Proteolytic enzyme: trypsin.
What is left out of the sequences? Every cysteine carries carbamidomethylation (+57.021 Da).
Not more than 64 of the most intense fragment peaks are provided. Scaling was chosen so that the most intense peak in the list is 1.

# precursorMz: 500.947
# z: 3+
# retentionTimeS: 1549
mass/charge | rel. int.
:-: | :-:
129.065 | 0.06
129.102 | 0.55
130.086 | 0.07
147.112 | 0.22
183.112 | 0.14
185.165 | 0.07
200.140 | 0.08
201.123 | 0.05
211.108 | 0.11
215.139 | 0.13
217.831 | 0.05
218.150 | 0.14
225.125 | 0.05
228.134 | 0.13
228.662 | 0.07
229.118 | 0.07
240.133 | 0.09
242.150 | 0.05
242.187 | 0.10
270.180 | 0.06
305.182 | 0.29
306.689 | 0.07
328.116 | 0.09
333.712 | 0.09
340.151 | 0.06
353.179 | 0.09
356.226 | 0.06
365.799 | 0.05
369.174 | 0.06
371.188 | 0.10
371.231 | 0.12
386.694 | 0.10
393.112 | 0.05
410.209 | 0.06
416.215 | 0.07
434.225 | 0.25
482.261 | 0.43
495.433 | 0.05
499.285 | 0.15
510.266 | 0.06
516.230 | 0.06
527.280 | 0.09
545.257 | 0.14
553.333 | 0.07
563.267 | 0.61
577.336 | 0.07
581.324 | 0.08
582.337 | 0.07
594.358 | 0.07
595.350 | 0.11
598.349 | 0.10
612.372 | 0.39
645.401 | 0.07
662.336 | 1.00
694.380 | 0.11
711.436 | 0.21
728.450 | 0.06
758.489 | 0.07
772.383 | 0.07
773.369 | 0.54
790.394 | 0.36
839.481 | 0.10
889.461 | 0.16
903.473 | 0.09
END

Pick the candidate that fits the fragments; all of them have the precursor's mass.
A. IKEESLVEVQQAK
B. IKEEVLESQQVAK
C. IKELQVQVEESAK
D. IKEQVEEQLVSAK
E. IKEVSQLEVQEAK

It is C, IKELQVQVEESAK. b and y ions with a match: 5 for A, 5 for B, 15 for C, 10 for D and 5 for E.

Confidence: almost certain
Peaks accounted for: 147.11: y1; 218.15: y2; 305.18: y3; 434.23: y4; 563.27: y5; 662.34: y6; 790.39: y7; 889.46: y8; 694.38: y12++; 242.19: b2; 371.23: b3; 612.37: b5; 306.69: b5++; 711.44: b6; 356.23: b6++; 129.10: y1-H2O; 130.09: y1-NH3; 200.14: y2-H2O; 201.12: y2-NH3; 416.22: y4-H2O; 545.26: y5-H2O; 772.38: y7-H2O; 773.37: y7-NH3; 386.69: y7-H2O++; 594.36: b5-H2O; 595.35: b5-NH3; 211.11: internal VE-H2O; 228.13: internal QV; 229.12: internal VE; 242.15: internal LQ; 499.29: internal KELQ